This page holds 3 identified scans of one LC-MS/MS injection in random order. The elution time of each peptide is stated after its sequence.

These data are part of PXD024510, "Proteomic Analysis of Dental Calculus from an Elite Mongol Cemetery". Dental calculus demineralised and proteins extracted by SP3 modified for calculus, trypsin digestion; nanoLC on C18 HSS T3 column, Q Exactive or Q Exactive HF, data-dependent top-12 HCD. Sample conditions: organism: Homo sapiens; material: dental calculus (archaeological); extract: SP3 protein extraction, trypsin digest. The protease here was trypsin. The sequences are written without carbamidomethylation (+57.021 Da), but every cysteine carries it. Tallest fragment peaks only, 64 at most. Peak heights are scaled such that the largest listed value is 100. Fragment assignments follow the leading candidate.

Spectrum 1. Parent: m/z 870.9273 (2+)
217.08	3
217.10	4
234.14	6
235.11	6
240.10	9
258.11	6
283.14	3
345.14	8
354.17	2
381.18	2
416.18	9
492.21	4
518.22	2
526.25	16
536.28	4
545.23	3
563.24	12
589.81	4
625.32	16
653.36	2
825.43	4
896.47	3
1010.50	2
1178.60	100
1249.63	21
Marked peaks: 234.14 (y2), 526.25 (y4), 625.32 (y5), 825.43 (y7), 896.47 (y8), 1010.50 (y9), 1178.60 (y11), 589.81 (y11++), 1249.63 (y12), 235.11 (b2), 492.21 (b4), 563.24 (b5), 217.10 (b2-H2O), 545.23 (b5-H2O), 217.08 (int(SE)), 240.10 (int(EQ-H2O)), 258.11 (int(EQ)), 283.14 (int(PAN)), 345.14 (int(SEQ)), 354.17 (int(APAN)), 416.18 (int(SEQA))
Proposed peptides:
* FSEQAPANASIVYESK, probability 99%
RT (min): 39.4

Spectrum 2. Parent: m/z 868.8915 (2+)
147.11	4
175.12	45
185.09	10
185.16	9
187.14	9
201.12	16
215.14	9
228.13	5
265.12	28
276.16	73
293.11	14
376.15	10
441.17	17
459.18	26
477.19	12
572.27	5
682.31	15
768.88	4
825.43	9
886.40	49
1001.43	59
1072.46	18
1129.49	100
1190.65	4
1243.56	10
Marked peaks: 175.12 (y1), 276.16 (y2), 682.31 (y6), 886.40 (y8), 1001.43 (y9), 1072.46 (y10), 1129.49 (y11), 293.11 (b2), 376.15 (b3-H2O), 477.19 (b4-H2O), 265.12 (a2), 187.14 (int(TL-CO)), 215.14 (int(TL))
Proposed peptides:
* EYTTLGADGFGFSDTR, probability 99%
RT (min): 56.6

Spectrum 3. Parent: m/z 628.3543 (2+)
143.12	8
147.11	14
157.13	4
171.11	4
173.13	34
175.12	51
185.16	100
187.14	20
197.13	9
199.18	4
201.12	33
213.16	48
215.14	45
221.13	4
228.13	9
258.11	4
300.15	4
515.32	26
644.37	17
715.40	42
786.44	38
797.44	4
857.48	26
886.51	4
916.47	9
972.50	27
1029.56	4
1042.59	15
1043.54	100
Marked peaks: 175.12 (y1), 515.32 (y5), 644.37 (y6), 715.40 (y7), 786.44 (y8), 857.48 (y9), 972.50 (y10), 1043.54 (y11), 213.16 (b2), 185.16 (a2), 143.12 (int(GL-CO)), 171.11 (int(GL)), 258.11 (int(ADA)), 300.15 (int(IAD))
Proposed peptides:
* VIADAAAEGLVAR, probability 99%
RT (min): 41.9